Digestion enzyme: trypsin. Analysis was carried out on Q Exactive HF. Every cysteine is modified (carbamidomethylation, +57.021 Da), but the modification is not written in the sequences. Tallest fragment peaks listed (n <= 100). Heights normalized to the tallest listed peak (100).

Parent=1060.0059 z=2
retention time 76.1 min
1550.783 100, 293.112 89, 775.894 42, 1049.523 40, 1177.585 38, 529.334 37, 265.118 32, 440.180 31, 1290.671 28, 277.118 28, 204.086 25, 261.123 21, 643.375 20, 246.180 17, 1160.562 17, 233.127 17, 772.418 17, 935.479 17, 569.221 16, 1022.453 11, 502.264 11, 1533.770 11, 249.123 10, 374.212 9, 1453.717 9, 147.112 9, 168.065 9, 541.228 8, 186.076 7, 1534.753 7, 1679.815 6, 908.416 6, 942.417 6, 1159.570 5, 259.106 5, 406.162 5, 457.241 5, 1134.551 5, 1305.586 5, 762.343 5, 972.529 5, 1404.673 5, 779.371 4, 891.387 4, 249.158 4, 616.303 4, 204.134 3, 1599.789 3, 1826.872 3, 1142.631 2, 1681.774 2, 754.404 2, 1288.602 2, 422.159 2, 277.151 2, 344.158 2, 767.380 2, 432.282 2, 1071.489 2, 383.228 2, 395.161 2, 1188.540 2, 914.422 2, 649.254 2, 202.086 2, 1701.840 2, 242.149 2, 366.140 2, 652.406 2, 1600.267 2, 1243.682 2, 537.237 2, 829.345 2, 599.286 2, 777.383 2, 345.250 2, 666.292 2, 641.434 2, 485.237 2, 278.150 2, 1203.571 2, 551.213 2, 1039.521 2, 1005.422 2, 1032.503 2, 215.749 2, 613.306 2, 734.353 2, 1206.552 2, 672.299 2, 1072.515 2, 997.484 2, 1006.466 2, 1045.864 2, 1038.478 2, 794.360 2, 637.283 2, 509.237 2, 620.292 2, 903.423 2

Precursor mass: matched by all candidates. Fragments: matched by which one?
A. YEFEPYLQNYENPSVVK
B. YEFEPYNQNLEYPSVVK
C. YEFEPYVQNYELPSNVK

(A)

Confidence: very strong, 99%
Peak annotations:
1550.783,y13
293.112,b2
775.894,y13++
1049.523,y9
1177.585,y10
529.334,y5
265.118,a2
440.180,b3
1290.671,y11
277.118,int(EF)
261.123,int(PY)
643.375,y6
246.180,y2
1160.562,y10-NH3
233.127,int(PY-CO)
772.418,y7
935.479,y8
569.221,b4
502.264,int(PYLQ)
1533.770,y13-NH3
249.123,int(EF-CO)
1453.717,y12
147.112,y1
541.228,a4
1679.815,y14
942.417,b7
1159.570,y10-H2O
259.106,int(EF-H2O)
406.162,int(EFE)
779.371,int(PYLQNY)
616.303,int(PYLQN)
1826.872,y15
754.404,y7-H2O
767.380,y13-NH3++
432.282,y4
383.228,int(PSVV)
914.422,a7
242.149,int(LQ)
829.345,b6
345.250,y3
551.213,b4-H2O
1032.503,y9-NH3